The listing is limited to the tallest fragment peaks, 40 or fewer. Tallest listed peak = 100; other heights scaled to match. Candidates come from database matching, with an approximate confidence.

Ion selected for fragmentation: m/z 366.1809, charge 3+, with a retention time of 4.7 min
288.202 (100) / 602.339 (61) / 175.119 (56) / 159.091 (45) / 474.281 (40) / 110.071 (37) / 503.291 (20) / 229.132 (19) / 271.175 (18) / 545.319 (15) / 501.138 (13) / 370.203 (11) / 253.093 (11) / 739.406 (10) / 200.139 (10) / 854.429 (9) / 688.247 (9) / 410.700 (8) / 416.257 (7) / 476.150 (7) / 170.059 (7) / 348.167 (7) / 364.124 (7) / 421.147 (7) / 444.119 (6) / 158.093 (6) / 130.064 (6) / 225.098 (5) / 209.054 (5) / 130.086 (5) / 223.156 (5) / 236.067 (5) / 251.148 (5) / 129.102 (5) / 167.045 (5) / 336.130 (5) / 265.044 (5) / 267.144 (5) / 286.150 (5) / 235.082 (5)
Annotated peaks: 175.119 y1 +R | 288.202 y2 +L | 474.281 y3 +W | 545.319 y4 +A | 602.339 y5 +G | 739.406 y6 +H | 370.203 y6++ | 854.429 y7 +D | 158.093 y1-NH3 | 271.175 y2-NH3 | 229.132 y3-NH3++ | 225.098 b2-H2O | 253.093 internal DH | 110.071 immonium H | 159.091 immonium W
Best hit: NQDHGAWLR
Estimated confidence: very high, 99%
Calculated mass: 1095.5210 Da; Bond coverage: 7 of 8; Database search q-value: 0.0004; Order not fixed by the main ion series: N1-Q2

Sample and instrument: The digest was prepared with trypsin. The mass spectrometer used for acquisition was Orbitrap Fusion Lumos.